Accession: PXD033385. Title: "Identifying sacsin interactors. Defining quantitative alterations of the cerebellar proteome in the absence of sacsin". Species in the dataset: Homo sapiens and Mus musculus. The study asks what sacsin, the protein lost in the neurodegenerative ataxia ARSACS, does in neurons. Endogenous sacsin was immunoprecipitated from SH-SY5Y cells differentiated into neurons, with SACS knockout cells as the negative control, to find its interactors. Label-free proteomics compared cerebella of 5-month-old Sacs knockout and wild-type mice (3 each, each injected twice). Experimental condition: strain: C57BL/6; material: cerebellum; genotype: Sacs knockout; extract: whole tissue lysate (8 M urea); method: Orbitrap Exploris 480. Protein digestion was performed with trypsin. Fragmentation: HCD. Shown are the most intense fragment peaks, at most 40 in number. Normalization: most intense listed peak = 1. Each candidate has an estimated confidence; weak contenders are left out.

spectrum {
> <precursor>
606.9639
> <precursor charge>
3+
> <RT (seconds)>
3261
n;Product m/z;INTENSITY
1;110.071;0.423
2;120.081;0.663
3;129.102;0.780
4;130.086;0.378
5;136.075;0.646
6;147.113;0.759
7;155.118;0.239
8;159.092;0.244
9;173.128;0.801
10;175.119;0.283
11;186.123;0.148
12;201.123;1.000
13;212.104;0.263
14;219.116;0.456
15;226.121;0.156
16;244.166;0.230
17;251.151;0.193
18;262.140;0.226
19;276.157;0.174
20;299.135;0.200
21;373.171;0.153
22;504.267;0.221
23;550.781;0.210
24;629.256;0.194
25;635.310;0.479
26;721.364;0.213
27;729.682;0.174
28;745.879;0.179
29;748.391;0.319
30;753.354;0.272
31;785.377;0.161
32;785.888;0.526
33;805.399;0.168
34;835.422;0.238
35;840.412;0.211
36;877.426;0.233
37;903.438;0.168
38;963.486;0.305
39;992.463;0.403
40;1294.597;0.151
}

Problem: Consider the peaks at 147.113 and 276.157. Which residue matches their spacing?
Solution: A residue mass of 129.043, that of glutamate (E), matches the observed gap of 129.044.

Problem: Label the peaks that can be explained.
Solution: 147.113 y1, 276.157 y2, 504.267 y4, 635.310 y5, 748.391 y6, 877.426 y7, 992.463 y8, 1294.597 y11, 753.354 y13++, 201.123 b2, 129.102 y1-H2O, 130.086 y1-NH3, 173.128 a2, 299.135 int PNS, 629.256 int PNSSQD

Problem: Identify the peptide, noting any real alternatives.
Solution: {"SLLPNSSQDELMEVEK": "99%"}